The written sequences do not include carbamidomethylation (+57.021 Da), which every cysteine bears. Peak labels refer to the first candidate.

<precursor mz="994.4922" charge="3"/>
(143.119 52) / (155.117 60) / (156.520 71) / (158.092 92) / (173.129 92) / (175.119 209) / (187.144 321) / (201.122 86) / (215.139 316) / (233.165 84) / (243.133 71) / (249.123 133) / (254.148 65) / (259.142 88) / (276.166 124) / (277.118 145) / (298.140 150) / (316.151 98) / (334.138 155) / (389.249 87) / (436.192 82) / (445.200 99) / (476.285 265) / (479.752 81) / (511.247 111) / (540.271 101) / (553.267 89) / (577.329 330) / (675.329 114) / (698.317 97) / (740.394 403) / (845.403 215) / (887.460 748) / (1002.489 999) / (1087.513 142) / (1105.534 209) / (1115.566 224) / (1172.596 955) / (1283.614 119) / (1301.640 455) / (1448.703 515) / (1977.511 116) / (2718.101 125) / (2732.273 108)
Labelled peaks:
y1: 175.119
y2: 276.166
y3: 389.249
y4: 476.285
y5: 577.329
y6: 740.394
y7: 887.460
y8: 1002.489
y9: 1115.566
y10: 1172.596
y11: 1301.640
y12: 1448.703
b2: 215.139
b7: 675.329
b11: 1105.534
y1-NH3: 158.092
y2-NH3: 259.142
y11-H2O: 1283.614
b9-H2O: 845.403
b11-H2O: 1087.513
a2: 187.144
internal LS-CO: 173.129
internal LS: 201.122
internal IE: 243.133
internal FE-CO: 249.123
internal FE: 277.118
internal IDS-H2O: 298.140
internal IDS: 316.151
internal FEG: 334.138
Sequence: TLSSSAQTSIEIDSLFEGIDFYTSITR
P(correct): 99%
Monoisotopic mass: 2980.4553 Da
Precursor error: -0.2 ppm
Explained intensity: 85%
Bonds covered: 15 of 26
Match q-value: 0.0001
Source protein: Heat shock 70 kDa protein (MMYC01_202034, A0A175WDC7)
Residues: 261-287
Taxon: Madurella mycetomatis
Measured neutral mass: 2980.455 Da
Stretches of unproven order: T1-L2, S3-Q7, T8-E11, I12-L15

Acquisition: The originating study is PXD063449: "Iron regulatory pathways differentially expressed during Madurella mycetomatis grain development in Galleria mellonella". Species: Madurella mycetomatis. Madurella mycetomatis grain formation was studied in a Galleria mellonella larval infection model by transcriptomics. Sample conditions: strain: MM55; material: mycelia; treatment: iron limitation; time: 7 days; medium: iron-deplete yeast nitrogen base with glucose and glutamine, pH 6.5; extract: SDS lysate, FASP tryptic digest. Enzyme: trypsin. Instrument used: Q Exactive. Fragmentation used: HCD.